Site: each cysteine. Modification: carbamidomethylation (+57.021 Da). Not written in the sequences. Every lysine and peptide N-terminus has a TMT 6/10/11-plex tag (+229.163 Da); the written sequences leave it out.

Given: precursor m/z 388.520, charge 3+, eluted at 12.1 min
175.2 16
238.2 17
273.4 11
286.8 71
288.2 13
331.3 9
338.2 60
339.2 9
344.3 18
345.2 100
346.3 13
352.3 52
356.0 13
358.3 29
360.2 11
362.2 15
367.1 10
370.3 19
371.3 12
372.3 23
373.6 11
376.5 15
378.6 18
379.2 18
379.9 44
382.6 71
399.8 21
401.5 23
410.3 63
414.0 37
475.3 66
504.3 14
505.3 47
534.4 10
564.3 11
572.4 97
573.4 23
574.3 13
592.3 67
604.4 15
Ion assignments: 175.2 y1, 238.2 y3++, 286.8 y4++, 338.2 y2, 345.2 b1 or b4++, 382.6 precursor-H2O+++, 410.3 y6++, 414.0 b5++, 475.3 y3, 505.3 b2, 564.3 a3, 572.4 y4, 573.4 y4 isotope, 592.3 b3
Best candidate: DCSPHYR, near certain, 99%
Mods: only the fixed ones; Elemental formula: C46[13C]4H75N14[15N]O15S; Calculated mass: 1162.5392 Da; Protein: Plexin-A1 (PLXNA1, Q9UIW2); Position in protein: 943-949; Precursor neutral mass: 1162.538 Da; Stretches of unproven order: none

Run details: Origin (species): Homo sapiens. Recorded for this sample: fraction: 5. The digestion used trypsin. The peptide ions were fragmented by CID; the mass spectrometer was Orbitrap Fusion Lumos. Fragment masses are of low resolution, good to about 0.5 m/z.